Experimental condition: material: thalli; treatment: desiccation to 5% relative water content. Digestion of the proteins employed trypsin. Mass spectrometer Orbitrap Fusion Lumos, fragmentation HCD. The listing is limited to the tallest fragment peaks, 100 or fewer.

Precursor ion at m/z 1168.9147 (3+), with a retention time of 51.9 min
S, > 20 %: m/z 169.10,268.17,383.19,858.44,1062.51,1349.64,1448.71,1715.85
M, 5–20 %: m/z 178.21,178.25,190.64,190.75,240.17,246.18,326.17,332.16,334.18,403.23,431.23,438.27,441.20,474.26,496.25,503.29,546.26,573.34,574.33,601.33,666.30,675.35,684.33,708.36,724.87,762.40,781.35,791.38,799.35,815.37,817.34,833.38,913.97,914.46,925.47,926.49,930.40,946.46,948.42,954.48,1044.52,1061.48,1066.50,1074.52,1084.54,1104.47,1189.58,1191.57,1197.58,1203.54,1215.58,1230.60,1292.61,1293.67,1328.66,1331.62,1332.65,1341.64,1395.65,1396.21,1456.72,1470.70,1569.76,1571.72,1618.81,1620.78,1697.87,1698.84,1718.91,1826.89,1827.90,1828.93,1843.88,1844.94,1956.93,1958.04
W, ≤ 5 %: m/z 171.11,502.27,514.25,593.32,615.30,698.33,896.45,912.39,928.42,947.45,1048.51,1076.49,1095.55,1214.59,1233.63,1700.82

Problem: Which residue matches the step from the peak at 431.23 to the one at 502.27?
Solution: The residue mass of alanine (A) is 71.04, which matches the gap of 71.04.

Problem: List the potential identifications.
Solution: GIYPAVDPLDSTSTMLQPGIVGTEHYSTAQEVK (0.99)

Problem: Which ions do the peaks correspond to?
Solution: b2 = 171.11, y2 = 246.18, PAV internal = 268.17, YPA internal = 332.16, b3 = 334.18, PAVD internal = 383.19, a4 = 403.23, b4 = 431.23, b5 = 502.27, y4 = 503.29, PLDST internal = 514.25, a6 = 573.34, b6 = 601.33, y12-H2O++ = 666.30, y7 = 762.40, y16++ = 858.44, y8 = 925.47, b9 = 926.49, y19++ = 1044.52, y9 = 1062.51, y10 = 1191.57, y11 = 1292.61, y12-H2O = 1331.62, y12 = 1349.64, y13 = 1448.71, y15 = 1618.81, y16-H2O = 1697.87, y16-NH3 = 1698.84, y16 = 1715.85, y17-NH3 = 1826.89, y17-NH3 isotope = 1827.90, y17 = 1843.88